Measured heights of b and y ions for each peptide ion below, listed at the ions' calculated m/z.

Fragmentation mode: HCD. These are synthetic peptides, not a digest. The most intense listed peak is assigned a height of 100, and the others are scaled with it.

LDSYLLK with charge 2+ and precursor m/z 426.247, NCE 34
147.113 100 y1+
229.118 10 b2+
260.197 89 y2+
312.192 5 y5++
316.150 64 b3+
479.214 85 b4+
592.298 12 b5+
738.403 98 y6+

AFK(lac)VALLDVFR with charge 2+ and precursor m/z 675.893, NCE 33
175.119 8 y1+
219.113 8 b2+
322.187 4 y2+
419.229 54 b3+
421.256 20 y3+
518.297 4 b4+
536.283 12 y4+
566.840 1 y9++
589.334 3 b5+
649.367 19 y5+
702.419 1 b6+
762.451 27 y6+
833.488 100 y7+
932.556 83 y8+
1132.672 23 y9+
1279.741 1 y10+

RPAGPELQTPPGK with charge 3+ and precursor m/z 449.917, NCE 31
147.113 71 y1+
199.624 4 y4++
204.134 10 y2+
240.140 22 b5++
250.147 2 y5++
301.187 27 y3+
304.661 7 b6++
325.198 3 b3+
361.203 30 b7++
382.220 49 b4+
398.240 98 y4+
425.233 4 b8++
435.240 7 y8++
475.756 13 b9++
479.272 4 b5+
499.287 31 y5+
572.809 2 b11++
608.315 100 b6+
627.346 11 y6+
721.399 13 b7+
740.430 1 y7+
849.458 10 b8+

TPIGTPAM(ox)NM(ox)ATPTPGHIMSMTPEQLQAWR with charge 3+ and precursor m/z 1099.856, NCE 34
175.119 68 y1+
199.108 34 b2+
312.192 30 b3+
369.213 32 b4+
432.235 18 y3+
854.395 29 b17++
941.459 39 y16++
1027.532 100 y8+
1040.509 19 y18++
1128.580 45 y9+
1346.652 46 y11+
1477.693 73 y12+
1513.703 23 b15+
1590.777 29 y13+
1727.836 36 y14+

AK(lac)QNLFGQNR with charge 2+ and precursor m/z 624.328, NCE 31
175.119 31 y1+
272.160 82 b2+
289.162 10 y2+
367.701 2 y6++
400.219 19 b3+
474.242 74 y4+
480.251 1 b8++
514.262 16 b4+
621.310 77 y5+
627.346 21 b5+
734.394 36 y6+
848.437 68 y7+
976.496 100 y8+
1073.537 3 b9+
1176.612 2 y9+

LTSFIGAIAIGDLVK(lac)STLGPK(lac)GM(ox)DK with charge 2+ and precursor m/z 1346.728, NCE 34
215.139 8 b2+
262.140 15 y2+
302.171 10 b3+
449.239 15 b4+
466.197 27 y4+
690.382 19 b7+
763.365 49 y6+
820.387 100 y7+
933.471 14 y8+
1034.519 22 y9+
1121.551 42 y10+
1321.667 19 y11+
1705.868 30 y15+

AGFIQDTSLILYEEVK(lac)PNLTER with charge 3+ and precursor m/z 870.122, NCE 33
129.066 1 b2+
175.119 7 y1+
276.134 8 b3+
304.162 2 y2+
365.198 5 y6++
389.218 4 b4+
405.209 8 y3+
465.256 5 y7++
514.790 1 y8++
517.277 3 b5+
518.293 3 y4+
632.336 5 y5+
729.389 100 y6+
733.352 2 b7+
820.384 2 b8+
929.505 32 y7+
933.468 9 b9+
940.488 1 b16++
1028.573 19 y8+
1046.544 11 y17++
1046.552 11 b10+
1157.616 14 y9+
1159.636 7 b11+
1286.659 12 y10+
1322.699 1 b12+
1449.722 8 y11+
1451.742 2 b13+
1562.806 3 y12+
1675.890 1 y13+

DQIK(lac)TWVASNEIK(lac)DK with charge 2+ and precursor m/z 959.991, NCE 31
147.113 38 y1+
244.093 100 b2+
262.140 12 y2+
357.177 43 b3+
462.256 24 y3+
557.293 11 b4+
575.340 20 y4+
608.304 6 b10++
631.325 3 y10++
658.341 9 b5+
704.383 8 y5+
818.425 14 y6+
905.457 41 y7+
976.495 54 y8+
1014.525 4 b8+
1075.563 33 y9+
1101.557 1 b9+
1215.600 6 b10+
1261.642 16 y10+
1362.690 31 y11+
1457.727 1 b12+
1562.806 5 y12+
1675.890 1 y13+